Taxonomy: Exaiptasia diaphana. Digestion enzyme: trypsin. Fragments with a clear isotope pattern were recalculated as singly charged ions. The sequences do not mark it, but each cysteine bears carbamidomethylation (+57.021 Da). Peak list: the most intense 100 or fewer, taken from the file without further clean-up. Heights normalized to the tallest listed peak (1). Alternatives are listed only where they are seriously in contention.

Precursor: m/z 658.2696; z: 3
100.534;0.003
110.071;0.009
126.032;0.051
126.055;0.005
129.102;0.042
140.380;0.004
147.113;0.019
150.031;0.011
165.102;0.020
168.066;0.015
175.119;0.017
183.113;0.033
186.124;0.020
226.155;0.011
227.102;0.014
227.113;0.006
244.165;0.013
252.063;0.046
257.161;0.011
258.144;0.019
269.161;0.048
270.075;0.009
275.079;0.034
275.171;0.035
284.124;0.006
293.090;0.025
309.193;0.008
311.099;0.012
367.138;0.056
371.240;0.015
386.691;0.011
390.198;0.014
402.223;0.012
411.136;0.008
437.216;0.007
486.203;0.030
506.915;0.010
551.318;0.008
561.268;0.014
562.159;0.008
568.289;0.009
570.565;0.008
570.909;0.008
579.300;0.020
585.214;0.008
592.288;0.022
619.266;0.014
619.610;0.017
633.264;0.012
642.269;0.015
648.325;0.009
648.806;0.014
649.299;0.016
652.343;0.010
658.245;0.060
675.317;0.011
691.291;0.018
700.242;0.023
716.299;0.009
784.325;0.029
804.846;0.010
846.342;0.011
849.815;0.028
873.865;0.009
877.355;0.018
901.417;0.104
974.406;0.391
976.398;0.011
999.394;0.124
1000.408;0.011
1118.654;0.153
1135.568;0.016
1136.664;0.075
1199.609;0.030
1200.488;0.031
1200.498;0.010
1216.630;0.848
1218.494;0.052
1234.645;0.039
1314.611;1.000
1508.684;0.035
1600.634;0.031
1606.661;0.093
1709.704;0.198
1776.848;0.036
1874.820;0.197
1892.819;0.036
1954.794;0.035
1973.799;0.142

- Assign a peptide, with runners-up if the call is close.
  KGT(ph)PKT(ph)PEPGEGEDDQK, 0.99

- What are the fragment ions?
  974.41 y(9), 999.39 b(8), 901.42 b(8)-H3PO4, 1606.66 y(14), 367.14 b(3), 269.16 b(3)-H3PO4, 129.10 y(1)-H2O, 1508.68 y(14)-H3PO4, 275.17 y(2), 849.82 b(15) 2+, 592.29 b(5), 186.12 b(2), 258.14 y(2)-NH3, 147.11 y(1), 691.29 y(6), 877.36 y(8), 642.27 y(12)-H3PO4 2+, 390.20 y(3), 633.26 internal PKT(ph)PE, 675.32 b(6)-H3PO4, 257.16 y(2)-H2O, 386.69 b(7)-H3PO4 2+, 1200.50 y(11), 873.87 y(16)-H3PO4 2+, 585.21 internal PGEGED, 284.12 internal EPG

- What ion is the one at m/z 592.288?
  At m/z 592.288: b(5), corresponding to the first 5 residues (KGTPK), charge 1+.